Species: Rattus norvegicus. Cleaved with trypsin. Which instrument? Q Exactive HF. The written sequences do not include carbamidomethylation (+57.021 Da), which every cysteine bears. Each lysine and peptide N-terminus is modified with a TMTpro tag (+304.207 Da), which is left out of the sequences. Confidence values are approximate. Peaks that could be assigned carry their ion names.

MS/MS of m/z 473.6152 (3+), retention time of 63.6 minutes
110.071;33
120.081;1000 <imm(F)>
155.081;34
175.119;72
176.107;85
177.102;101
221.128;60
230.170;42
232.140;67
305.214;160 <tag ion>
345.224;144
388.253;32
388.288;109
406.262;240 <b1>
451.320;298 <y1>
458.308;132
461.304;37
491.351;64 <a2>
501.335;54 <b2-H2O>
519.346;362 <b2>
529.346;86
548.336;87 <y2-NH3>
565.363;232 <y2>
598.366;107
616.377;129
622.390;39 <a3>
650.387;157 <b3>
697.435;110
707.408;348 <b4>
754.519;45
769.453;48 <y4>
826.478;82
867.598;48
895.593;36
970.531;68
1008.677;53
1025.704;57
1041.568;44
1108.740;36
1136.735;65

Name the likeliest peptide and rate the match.
TIMGFNK, 99%

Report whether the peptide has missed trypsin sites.
No.

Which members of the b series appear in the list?
b1, b2, b3 and b4.

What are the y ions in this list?
y1, y2 and y4.